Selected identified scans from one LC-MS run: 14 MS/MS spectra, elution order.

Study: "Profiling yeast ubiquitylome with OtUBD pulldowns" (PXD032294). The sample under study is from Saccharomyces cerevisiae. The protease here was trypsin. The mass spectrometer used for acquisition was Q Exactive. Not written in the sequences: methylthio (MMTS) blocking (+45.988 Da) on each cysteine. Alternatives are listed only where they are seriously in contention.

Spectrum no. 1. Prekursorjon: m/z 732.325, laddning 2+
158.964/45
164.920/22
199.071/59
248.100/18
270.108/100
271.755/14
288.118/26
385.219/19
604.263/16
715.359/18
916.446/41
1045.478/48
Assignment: DTAMESNTQTHTK (0.90)
Chemical formula: C57H94N18O25S
Bond coverage: 5 of 12
Protein match: Probable serine/threonine-protein kinase HSL1 (HSL1, P34244)
Measured neutral mass: 1462.635 Da
Interpreted peaks: b2-H2O (199.071), b3-H2O (270.108), b3 (288.118), y3 (385.219), y6 (715.359), y8 (916.446), y9 (1045.478)

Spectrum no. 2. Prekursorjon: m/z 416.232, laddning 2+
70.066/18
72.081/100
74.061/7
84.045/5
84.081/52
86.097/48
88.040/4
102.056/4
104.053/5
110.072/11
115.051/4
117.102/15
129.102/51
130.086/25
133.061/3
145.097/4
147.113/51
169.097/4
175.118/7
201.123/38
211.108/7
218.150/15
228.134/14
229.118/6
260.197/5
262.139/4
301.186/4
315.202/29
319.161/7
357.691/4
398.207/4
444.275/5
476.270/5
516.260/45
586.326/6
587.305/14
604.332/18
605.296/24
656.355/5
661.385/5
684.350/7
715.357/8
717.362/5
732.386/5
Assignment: VQQSEIK (0.99)
Chemical formula: C35H62N10O13
Bond coverage: 5 of 6
Protein match: U3 small nucleolar RNA-associated protein 7 (UTP7, P40055)
Measured neutral mass: 830.449 Da
Interpreted peaks: immonium V (72.081), immonium E-H2O (84.045), immonium K-NH3 (84.081), immonium L/I (86.097), immonium E (102.056), y1-H2O (129.102), y1-NH3 (130.086), y1 (147.113), b2-NH3 (211.108), b2 (228.134), y2 (260.197), y6-H2O^2 (357.691), y4 (476.270), y5-H2O (586.326), y5-NH3 (587.305), y5 (604.332), y6-NH3 (715.357), y6 (732.386)

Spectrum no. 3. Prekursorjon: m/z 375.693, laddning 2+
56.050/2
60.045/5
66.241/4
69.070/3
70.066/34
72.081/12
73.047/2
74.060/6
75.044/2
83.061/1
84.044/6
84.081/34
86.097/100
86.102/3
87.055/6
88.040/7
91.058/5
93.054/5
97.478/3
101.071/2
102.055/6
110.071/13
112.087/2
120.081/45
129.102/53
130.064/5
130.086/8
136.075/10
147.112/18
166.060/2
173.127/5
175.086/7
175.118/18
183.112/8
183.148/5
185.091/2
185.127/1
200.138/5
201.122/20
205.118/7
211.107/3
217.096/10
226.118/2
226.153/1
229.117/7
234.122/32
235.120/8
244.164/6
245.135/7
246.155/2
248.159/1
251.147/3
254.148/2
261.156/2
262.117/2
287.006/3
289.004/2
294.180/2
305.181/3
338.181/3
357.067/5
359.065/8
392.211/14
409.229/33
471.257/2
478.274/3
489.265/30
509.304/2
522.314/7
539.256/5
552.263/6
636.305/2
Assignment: NFPSGTK (0.98)
Chemical formula: C33H51N9O11
Bond coverage: 5 of 6
Protein match: Homoserine kinase (THR1, P17423)
Measured neutral mass: 749.371 Da
Interpreted peaks: immonium S (60.045), immonium P (70.066), immonium T (74.060), immonium K-NH3 (84.081), a1 (87.055), immonium F (120.081), y1-H2O (129.102), y1-NH3 (130.086), y1 (147.112), a2 (234.122), y5^2 (245.135), y2 (248.159), b2 (262.117), y3 (305.181), y4 (392.211), y5-H2O (471.257), y5 (489.265)

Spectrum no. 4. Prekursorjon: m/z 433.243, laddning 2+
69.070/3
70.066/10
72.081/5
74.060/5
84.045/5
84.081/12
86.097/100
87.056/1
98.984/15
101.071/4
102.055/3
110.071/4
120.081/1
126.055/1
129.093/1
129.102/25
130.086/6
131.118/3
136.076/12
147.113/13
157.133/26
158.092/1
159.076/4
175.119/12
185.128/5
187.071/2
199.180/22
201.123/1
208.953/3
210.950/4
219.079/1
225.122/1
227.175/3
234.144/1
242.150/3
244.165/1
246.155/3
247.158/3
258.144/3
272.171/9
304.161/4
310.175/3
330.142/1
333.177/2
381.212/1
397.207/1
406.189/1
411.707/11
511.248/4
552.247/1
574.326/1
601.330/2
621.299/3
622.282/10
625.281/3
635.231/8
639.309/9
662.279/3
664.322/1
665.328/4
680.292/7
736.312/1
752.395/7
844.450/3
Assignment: IIQNSYK (0.99)
Chemical formula: C39H64N10O12
Bond coverage: 6 of 6
Protein match: Myosin tail region-interacting protein MTI1 (BBC1, P47068)
Measured neutral mass: 864.471 Da
Interpreted peaks: immonium Q-NH3 (84.045), immonium K-NH3 (84.081), immonium L/I (86.097), immonium N (87.056), immonium Q (101.071), y1-H2O (129.102), y1-NH3 (130.086), immonium Y (136.076), y1 (147.113), a2 (199.180), b2 (227.175), int. IQ (242.150), y2 (310.175), int. QNS (330.142), y3 (397.207), y4 (511.248), y5-H2O (621.299), y5-NH3 (622.282), y5 (639.309), y6 (752.395)

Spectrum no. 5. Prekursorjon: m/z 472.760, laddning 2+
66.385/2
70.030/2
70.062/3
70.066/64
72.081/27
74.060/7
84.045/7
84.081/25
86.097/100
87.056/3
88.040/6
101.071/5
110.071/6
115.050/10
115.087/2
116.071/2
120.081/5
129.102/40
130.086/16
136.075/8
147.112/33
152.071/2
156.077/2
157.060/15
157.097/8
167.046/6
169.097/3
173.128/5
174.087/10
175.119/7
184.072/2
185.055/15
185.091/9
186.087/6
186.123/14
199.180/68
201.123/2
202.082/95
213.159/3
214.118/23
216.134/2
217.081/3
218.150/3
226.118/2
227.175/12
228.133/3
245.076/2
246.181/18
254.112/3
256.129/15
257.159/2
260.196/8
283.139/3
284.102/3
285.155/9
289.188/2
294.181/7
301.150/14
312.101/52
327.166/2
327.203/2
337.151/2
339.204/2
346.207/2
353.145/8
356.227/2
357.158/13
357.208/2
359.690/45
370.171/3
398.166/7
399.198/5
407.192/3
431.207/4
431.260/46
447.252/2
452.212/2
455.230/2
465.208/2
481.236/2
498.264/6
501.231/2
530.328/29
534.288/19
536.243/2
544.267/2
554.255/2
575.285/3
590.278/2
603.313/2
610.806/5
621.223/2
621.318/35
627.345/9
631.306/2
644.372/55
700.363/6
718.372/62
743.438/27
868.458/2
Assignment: SNVNVGQVK (0.99)
Chemical formula: C39H69N13O14
Bond coverage: 6 of 8
Protein match: Axial budding pattern protein 2 (AXL2, P38928)
Measured neutral mass: 943.505 Da
Interpreted peaks: immonium V (72.081), immonium Q-NH3 (84.045), immonium K-NH3 (84.081), immonium N (87.056), immonium Q (101.071), y1-H2O (129.102), y1-NH3 (130.086), y1 (147.112), a2 (174.087), b2-H2O (184.072), b2-NH3 (185.055), b2 (202.082), y4^2 (216.134), y2 (246.181), b3-H2O (283.139), int. VGQ (285.155), b3 (301.150), y3-H2O (356.227), b4-NH3 (398.166), int. NVGQ (399.198), y4 (431.260), y5 (530.328), b6-NH3 (554.255), y6-NH3 (627.345), y6 (644.372), y7 (743.438)

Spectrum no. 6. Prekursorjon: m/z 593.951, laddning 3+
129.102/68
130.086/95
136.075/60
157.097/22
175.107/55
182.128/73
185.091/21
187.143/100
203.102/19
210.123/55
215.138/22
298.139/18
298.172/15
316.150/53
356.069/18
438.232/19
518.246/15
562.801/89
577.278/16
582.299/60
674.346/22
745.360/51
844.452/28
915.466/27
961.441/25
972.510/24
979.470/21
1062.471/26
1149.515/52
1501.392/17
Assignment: TTLDSLSTTDYPNSHK (0.90)
Chemical formula: C75H118N20O30
Bond coverage: 6 of 15
Protein match: Chitin synthase 3 (CHS3, P29465)
Measured neutral mass: 1778.831 Da
Interpreted peaks: y1-H2O (129.102), y1-NH3 (130.086), immonium Y (136.075), a2 (175.107), b2-H2O (185.091), int. TL-CO (187.143), b2 (203.102), int. TL (215.138), int. LDS-H2O (298.139), b3-H2O (298.172), int. LDS (316.150), b5 (518.246), y5 (582.299), y6 (745.360), y8 (961.441), y10 (1149.515)

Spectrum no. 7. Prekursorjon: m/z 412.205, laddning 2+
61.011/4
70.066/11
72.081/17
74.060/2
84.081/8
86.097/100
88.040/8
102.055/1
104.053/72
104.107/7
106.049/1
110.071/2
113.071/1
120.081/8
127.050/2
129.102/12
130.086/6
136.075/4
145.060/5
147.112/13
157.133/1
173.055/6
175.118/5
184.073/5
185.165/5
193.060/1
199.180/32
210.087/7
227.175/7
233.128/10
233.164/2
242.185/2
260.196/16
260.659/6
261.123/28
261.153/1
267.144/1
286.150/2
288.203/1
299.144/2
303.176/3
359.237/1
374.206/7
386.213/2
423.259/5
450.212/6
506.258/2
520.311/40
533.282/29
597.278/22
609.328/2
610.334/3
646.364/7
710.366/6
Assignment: DGMPYIK (0.99)
Chemical formula: C37H58N8O11S
Bond coverage: 5 of 6
Protein match: 3-keto-steroid reductase ERG27 (ERG27, Q12452)
Measured neutral mass: 822.395 Da
Interpreted peaks: immonium P (70.066), immonium K-NH3 (84.081), immonium L/I (86.097), a1 (88.040), immonium M (104.053), y1-H2O (129.102), y1-NH3 (130.086), immonium Y (136.075), a2 (145.060), y1 (147.112), b2 (173.055), int. PY-CO (233.128), y2-H2O (242.185), y2 (260.196), y4^2 (260.659), int. PY (261.123), int. PYI (374.206), y3 (423.259), y4 (520.311)

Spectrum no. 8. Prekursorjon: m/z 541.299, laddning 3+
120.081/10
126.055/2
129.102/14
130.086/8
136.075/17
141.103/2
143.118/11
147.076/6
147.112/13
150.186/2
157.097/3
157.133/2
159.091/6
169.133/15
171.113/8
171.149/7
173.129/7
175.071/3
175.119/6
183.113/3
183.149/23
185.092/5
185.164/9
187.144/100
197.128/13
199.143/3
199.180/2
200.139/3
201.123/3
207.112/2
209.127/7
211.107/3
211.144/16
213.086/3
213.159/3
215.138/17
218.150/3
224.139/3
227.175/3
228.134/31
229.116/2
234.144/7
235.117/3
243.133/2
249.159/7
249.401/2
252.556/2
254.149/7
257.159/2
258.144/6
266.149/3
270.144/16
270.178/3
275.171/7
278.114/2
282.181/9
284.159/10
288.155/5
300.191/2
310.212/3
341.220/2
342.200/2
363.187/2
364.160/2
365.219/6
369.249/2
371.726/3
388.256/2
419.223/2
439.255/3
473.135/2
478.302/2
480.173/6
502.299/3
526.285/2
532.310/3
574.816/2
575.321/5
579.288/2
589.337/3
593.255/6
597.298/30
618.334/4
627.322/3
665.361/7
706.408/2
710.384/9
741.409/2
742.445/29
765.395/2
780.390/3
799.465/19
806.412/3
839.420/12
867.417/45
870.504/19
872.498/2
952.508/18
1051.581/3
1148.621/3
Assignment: SSLVSPVLEIPHESK (0.99)
Chemical formula: C72H120N18O24
Bond coverage: 12 of 14
Protein match: Magnesium transporter ALR1 (ALR1, Q08269)
Measured neutral mass: 1620.875 Da
Interpreted peaks: y1-H2O (129.102), y1-NH3 (130.086), a2 (147.076), y1 (147.112), b2 (175.071), y2 (234.144), b3-H2O (270.144), b3 (288.155), y3 (363.187), y9^2 (526.285), y10^2 (574.816), y5-H2O (579.288), y5 (597.298), y11^2 (618.334), y6 (710.384), y7 (839.420), y8 (952.508), y9 (1051.581), y10 (1148.621)
Probable second peptide in the scan: LNIPIIANSK (2+), giving b2 (228.134), b3 (341.220), y4 (419.223), y5 (532.310), y7 (742.445)

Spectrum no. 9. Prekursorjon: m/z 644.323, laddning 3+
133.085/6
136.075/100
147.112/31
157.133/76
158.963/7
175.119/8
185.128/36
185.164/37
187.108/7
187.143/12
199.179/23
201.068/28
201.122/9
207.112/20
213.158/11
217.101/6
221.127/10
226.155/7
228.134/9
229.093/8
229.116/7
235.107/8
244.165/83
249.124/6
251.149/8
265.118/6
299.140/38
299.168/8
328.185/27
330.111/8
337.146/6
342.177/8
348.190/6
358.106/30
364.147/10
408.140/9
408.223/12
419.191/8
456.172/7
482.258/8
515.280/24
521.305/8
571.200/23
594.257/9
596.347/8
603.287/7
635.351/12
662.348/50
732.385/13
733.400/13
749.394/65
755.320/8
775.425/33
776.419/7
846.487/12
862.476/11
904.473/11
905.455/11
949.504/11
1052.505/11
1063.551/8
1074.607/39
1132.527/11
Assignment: AIYYEDINSINNLNFK (0.99)
Chemical formula: C88H131N21O28
Bond coverage: 11 of 15
Protein match: Nucleoporin NUP133 (NUP133, P36161)
Measured neutral mass: 1929.947 Da
Interpreted peaks: immonium Y (136.075), y1 (147.112), a2 (157.133), b2 (185.128), int. INN (342.177), b3 (348.190), int. YED (408.140), y3 (408.223), int. YYE (456.172), y4 (521.305), int. YYED (571.200), y5 (635.351), y6 (749.394), b6 (755.320), y7 (862.476), y8 (949.504), y9 (1063.551)

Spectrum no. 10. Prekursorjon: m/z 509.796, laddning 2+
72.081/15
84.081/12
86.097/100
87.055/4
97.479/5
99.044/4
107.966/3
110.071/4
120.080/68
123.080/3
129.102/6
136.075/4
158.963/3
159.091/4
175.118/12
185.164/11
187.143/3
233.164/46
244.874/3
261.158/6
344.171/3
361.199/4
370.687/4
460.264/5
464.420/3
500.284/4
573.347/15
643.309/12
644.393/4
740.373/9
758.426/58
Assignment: FLNALVWR (0.99)
Chemical formula: C50H75N13O10
Bond coverage: 5 of 7
Protein match: Nucleoporin NUP133 (NUP133, P36161)
Measured neutral mass: 1017.577 Da
Interpreted peaks: immonium V (72.081), immonium L/I (86.097), immonium N (87.055), immonium F (120.080), immonium W (159.091), y1 (175.118), a2 (233.164), b2 (261.158), y2-NH3 (344.171), y2 (361.199), y3 (460.264), y4 (573.347), y6 (758.426)

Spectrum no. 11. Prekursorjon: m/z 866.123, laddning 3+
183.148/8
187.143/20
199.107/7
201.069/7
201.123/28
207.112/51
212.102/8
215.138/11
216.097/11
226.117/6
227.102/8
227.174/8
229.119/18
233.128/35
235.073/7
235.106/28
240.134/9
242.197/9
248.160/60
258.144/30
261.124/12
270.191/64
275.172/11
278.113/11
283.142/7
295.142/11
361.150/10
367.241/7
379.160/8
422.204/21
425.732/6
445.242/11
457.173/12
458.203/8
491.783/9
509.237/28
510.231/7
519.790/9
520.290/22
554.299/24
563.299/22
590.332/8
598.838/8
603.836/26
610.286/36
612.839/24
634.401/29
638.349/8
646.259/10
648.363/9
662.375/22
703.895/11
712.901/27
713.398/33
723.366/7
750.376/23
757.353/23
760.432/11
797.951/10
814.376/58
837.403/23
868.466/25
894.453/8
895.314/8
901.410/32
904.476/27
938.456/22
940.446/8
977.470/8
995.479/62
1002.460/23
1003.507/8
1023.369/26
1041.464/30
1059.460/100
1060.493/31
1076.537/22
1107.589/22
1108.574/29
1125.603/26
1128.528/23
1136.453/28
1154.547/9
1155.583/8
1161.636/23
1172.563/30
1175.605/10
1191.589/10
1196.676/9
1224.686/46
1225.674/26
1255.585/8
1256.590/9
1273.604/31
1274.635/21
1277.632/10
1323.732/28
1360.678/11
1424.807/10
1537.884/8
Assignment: RLPPGLSM(ox)LGSVVTLGTSGFTSM(ox)QK (0.99)
Chemical formula: C112H190N30O36S2
Bond coverage: 19 of 24
Protein match: Aminopeptidase 2, mitochondrial (APE2, P32454)
Measured neutral mass: 2595.347 Da
Interpreted peaks: int. TL-CO (187.143), int. LS (201.123), int. TL (215.138), int. SM(ox) (235.073), a2 (242.197), y2-NH3 (258.144), int. M(ox)L (261.124), b2 (270.191), y2 (275.172), b3 (367.241), y3 (422.204), b8-H2O^2 (425.732), y4-CH4SO (445.242), y4 (509.237), b10^2 (519.790), b11-H2O^2 (554.299), b11^2 (563.299), b12-H2O^2 (603.836), y5 (610.286), b12^2 (612.839), b6 (634.401), b13^2 (662.375), b14-H2O^2 (703.895), b14^2 (712.901), b14^2 13C (713.398), y7-CH4SO (750.376), y6 (757.353), b15-H2O^2 (760.432), b16^2 (797.951), y7 (814.376), y8-CH4SO (837.403), b8 (868.466), y8 (901.410), y18^2 (938.456), y10-CH4SO (995.479), y9 (1002.460), y10-H2O (1041.464), y10 (1059.460), b11-H2O (1107.589), b11-NH3 (1108.574), b11 (1125.603), y11-H2O (1154.547), y23-NH3^2 (1155.583), y11 (1172.563), a12 (1196.676), b12 (1224.686), y12-H2O (1255.585), y12-NH3 (1256.590), y12 (1273.604), b13 (1323.732), b14 (1424.807), b15 (1537.884)

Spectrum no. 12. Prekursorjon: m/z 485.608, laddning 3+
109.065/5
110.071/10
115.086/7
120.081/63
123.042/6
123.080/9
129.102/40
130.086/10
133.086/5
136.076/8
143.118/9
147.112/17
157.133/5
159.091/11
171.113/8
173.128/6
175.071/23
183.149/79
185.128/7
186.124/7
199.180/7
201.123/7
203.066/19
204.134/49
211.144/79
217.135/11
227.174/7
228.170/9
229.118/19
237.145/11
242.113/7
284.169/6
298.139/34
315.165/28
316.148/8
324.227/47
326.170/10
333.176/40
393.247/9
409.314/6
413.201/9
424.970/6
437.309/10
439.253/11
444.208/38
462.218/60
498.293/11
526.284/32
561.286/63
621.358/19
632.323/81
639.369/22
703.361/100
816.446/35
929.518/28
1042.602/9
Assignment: DSLPLLLAAVEEGK (0.99)
Chemical formula: C65H111N15O22
Bond coverage: 12 of 13
Protein match: Multifunctional protein URA2 (URA2, P07259)
Measured neutral mass: 1453.802 Da
Interpreted peaks: y1-H2O (129.102), y1-NH3 (130.086), int. AV-CO (143.118), y1 (147.112), int. LA-CO (157.133), int. AV (171.113), int. SL-CO (173.128), a2 (175.071), int. LP-CO (183.149), int. LA (185.128), y2-H2O (186.124), int. LL-CO (199.180), int. SL (201.123), b2 (203.066), y2 (204.134), int. LP (211.144), int. LL (227.174), int. VE (229.118), b3-H2O (298.139), y3-H2O (315.165), b3 (316.148), int. LPL (324.227), y3 (333.176), b4 (413.201), int. LPLL (437.309), y4-H2O (444.208), y4 (462.218), a5 (498.293), b5 (526.284), y5 (561.286), b6-H2O (621.358), y6 (632.323), b6 (639.369), y7 (703.361), y8 (816.446), y9 (929.518), y10 (1042.602)

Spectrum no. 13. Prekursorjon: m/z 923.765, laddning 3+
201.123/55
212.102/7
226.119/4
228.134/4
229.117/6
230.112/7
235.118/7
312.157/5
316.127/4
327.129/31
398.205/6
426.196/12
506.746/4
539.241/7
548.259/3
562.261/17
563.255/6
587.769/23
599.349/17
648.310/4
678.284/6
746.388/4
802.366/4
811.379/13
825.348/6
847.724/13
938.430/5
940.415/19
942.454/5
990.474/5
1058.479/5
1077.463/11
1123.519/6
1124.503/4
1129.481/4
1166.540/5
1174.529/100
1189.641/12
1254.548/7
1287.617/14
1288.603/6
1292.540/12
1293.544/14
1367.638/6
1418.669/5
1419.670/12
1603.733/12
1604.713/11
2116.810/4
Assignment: DIPNDVHDFIGQMLPHEYYFYR (0.90)
Chemical formula: C129H177N31O36S
Bond coverage: 10 of 21
Protein match: Post-transcriptional regulator MKT1 (MKT1, P40850)
Measured neutral mass: 2768.273 Da
Interpreted peaks: a2 (201.123), int. PN (212.102), b2 (229.117), int. PH (235.118), int. PND (327.129), int. PNDV (426.196), y7^2 (539.241), int. PNDVH (563.255), y8^2 (587.769), y4 (648.310), int. PNDVHD (678.284), y12^2 (802.366), y5 (811.379), y20^3 (847.724), y6 (940.415), y16^2 (1058.479), y7 (1077.463), b10 (1166.540), y8 (1174.529), y9 (1287.617), y10 (1418.669), y12 (1603.733)

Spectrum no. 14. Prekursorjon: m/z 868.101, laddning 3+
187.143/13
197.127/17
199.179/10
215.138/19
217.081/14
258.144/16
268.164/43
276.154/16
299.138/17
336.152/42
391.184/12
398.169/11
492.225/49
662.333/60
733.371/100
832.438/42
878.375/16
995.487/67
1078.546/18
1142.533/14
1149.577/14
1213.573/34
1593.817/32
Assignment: TAYYSFYLPVALAM(ox)YVAGITDEK (0.99)
Chemical formula: C123H180N24O36S
Bond coverage: 11 of 22
Protein match: Farnesyl pyrophosphate synthase (ERG20, P08524)
Measured neutral mass: 2601.281 Da
Interpreted peaks: int. IT-CO (187.143), int. PV (197.127), int. IT (215.138), int. TD (217.081), y2-H2O (258.144), int. PVA (268.164), y2 (276.154), b3 (336.152), y3 (391.184), int. AYY (398.169), y4 (492.225), y6 (662.333), y7 (733.371), y8 (832.438), b7-H2O (878.375), y9 (995.487), y10 (1142.533), y11-CH4SO (1149.577), y11 (1213.573), y15 (1593.817)